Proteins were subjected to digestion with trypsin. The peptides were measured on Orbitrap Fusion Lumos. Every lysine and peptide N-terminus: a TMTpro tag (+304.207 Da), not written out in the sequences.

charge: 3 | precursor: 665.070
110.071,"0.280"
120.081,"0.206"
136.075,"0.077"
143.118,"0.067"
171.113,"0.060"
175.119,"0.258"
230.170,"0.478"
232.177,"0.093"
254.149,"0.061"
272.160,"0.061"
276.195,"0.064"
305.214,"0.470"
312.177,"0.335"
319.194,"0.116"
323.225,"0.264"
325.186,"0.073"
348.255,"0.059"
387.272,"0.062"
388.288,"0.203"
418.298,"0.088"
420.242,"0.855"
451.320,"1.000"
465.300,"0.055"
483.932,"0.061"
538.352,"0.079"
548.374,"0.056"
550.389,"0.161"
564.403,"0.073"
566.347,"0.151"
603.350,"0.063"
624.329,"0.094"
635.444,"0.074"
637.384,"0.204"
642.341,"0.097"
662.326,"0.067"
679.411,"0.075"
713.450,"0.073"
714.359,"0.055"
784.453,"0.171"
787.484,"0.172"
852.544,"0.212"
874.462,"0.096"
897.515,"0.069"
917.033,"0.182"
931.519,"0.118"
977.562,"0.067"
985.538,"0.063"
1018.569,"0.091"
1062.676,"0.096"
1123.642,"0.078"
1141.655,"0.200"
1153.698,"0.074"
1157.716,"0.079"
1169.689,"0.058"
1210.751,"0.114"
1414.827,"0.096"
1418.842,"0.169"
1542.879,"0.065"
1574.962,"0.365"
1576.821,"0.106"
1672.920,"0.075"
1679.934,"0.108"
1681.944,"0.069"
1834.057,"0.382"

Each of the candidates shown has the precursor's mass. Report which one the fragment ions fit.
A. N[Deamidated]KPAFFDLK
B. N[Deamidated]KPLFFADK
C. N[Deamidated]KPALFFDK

Best fit: B

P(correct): 99%
Peak identities: y1 (451.32), y2 (566.35), y3 (637.38), y3++ (319.19), y4 (784.45), y5 (931.52), y7 (1141.66), y8++ (787.48), b1 (420.24), b2 (852.54), b4 (1062.68), b8 (1542.88), y7-H2O (1123.64), immonium F (120.08), cleaved tag (305.21)